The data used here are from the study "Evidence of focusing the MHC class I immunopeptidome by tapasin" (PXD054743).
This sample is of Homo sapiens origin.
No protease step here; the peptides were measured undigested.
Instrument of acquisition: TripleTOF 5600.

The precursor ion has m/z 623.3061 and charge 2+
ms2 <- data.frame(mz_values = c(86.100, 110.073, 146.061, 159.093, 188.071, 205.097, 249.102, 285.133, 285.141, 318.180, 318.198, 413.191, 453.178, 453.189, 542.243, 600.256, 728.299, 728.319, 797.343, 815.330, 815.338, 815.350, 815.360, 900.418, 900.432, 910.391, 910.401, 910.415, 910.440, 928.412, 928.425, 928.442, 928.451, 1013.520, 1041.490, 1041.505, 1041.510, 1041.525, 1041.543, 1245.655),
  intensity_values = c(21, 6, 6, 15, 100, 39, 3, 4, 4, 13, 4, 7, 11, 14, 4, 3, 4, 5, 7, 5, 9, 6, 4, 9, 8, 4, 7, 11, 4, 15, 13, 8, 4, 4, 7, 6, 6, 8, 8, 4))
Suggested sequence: WEHFQSLLW (confident)
Modified residues: none | Formula: C62H80N14O14 | Intensity explained: 38% | Bond coverage: 6 of 8 | Protein: BLOC-3 complex member HPS1 (HPS1, Q92902) | Protein positions: 146-154 | Observed mass: 1244.598 Da
Peak assignments: 205.097 y1, 318.180 y2, 453.189 b3, 600.256 b4, 728.319 b5, 815.350 b6, 928.425 b7, 1041.510 b8, 797.343 b6-H2O, 910.415 b7-H2O, 900.432 a7, 1013.520 a8, 413.191 internal HFQ, 542.243 internal EHFQ, 110.073 Imm-H, 159.093 Imm-W